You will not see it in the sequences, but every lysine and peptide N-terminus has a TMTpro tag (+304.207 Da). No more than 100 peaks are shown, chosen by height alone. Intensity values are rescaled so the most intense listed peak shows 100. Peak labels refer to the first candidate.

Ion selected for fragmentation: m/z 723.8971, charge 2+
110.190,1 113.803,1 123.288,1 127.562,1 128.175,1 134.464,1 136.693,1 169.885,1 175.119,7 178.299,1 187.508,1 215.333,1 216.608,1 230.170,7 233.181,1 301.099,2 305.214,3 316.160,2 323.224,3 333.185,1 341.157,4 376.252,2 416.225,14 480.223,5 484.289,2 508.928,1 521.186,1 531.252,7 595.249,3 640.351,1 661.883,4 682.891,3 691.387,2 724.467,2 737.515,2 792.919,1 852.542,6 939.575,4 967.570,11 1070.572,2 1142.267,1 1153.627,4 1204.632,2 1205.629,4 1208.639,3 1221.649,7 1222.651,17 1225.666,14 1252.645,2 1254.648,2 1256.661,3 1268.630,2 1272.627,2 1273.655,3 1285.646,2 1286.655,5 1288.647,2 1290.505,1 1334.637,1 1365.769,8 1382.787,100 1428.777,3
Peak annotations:
- 175.119: y1
- 305.214: cleaved tag
- 316.160: y3-NH3
- 333.185: y3
- 416.225: y4-CH4SO
- 480.223: y4
- 531.252: y5-CH4SO
- 595.249: y5
- 737.515: b1
- 852.542: b2
- 939.575: a3
- 967.570: b3
Proposed sequence: KDDM(ox)SAR (fairly confident, 90%)
Mods: oxidation on M4 | Formula: C47[13C]14H105N13[15N]4O20S | Calculated monoisotopic mass: 1445.7794 Da

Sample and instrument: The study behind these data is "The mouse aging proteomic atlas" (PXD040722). Species: Mus musculus. Recorded for this sample: strain: C57BL/6J; genotype: wild type; mixed in run: ages 6, 15, 24 and 30 months. Enzyme used for proteolysis: trypsin. Instrument for these spectra: Orbitrap Fusion Lumos.